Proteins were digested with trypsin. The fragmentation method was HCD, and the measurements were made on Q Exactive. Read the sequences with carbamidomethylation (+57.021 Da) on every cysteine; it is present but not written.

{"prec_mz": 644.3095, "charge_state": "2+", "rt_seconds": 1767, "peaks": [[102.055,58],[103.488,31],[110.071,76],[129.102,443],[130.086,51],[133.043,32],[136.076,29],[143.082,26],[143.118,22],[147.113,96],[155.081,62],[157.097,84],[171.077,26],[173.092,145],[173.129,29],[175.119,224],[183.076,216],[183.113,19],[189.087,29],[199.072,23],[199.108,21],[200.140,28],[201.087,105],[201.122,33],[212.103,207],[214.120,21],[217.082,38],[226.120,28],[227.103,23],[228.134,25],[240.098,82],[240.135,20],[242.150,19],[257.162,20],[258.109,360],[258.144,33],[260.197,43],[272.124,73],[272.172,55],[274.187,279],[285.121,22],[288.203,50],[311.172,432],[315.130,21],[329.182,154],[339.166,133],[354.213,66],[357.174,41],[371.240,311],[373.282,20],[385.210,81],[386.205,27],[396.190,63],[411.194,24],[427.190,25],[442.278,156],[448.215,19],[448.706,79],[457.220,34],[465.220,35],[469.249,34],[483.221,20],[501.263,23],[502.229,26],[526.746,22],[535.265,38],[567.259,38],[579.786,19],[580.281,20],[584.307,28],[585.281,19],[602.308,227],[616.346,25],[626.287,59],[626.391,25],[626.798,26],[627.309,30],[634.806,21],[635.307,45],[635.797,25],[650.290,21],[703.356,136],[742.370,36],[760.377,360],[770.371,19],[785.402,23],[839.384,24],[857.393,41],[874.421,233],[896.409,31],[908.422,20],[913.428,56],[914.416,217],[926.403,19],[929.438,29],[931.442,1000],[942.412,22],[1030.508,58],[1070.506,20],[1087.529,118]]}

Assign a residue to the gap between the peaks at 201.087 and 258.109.
The gap comes to 57.022. The residue that fits is glycine (G), residue mass 57.021.

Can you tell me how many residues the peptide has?
Residues: 13.

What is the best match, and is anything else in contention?
* EAGVGNGTCAPVR [99%]

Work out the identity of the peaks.
102.055  a1
129.102  internal GV-CO
133.043  imm. C(cam)
157.097  internal GV
173.092  a2
175.119  y1
183.076  b2-H2O
201.087  b2
214.120  internal GVG
228.134  internal AGV
240.098  b3-H2O
257.162  y2-NH3
258.109  b3
274.187  y2
329.182  a4
339.166  b4-H2O
354.213  y3-NH3
357.174  b4
371.240  y3
396.190  b5-H2O
442.278  y4
457.220  y9-H2O 2+
535.265  y11-H2O 2+
579.786  y12 2+
585.281  y5-NH3
602.308  y5
635.307  prec-H2O 2+
635.797  prec-NH3 2+
703.356  y6
742.370  y7-H2O
760.377  y7
857.393  y8-NH3
874.421  y8
913.428  y9-H2O
914.416  y9-NH3
931.442  y9
1030.508  y10
1070.506  y11-NH3
1087.529  y11